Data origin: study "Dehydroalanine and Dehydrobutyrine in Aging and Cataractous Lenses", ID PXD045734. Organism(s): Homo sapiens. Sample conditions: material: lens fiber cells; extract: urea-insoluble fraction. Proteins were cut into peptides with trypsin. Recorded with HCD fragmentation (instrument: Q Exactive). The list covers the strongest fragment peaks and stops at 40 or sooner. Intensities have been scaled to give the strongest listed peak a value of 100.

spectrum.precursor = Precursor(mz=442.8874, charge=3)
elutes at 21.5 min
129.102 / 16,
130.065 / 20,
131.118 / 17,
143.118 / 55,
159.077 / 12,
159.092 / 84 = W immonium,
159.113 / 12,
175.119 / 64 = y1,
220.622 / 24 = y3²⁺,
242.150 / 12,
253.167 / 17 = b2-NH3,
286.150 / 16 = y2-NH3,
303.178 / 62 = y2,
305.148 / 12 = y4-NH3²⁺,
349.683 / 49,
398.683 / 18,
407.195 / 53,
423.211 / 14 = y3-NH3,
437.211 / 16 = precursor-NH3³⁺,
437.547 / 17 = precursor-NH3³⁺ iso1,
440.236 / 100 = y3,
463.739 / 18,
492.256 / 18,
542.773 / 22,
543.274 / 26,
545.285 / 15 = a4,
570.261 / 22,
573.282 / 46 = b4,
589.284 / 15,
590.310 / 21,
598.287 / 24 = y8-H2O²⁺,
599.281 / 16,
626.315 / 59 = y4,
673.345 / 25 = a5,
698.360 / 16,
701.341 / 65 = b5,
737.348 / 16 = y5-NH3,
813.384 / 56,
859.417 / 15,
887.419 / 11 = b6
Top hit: IRD[Carbamidomethyl]MQWHQR
Match confidence: long shot
Lower-ranked matches: [Carbamidomethyl]-IRDMQWHQR [long shot]; IRDM[Carbamidomethyl]QWHQR [long shot]
The doubt is over which residue is modified.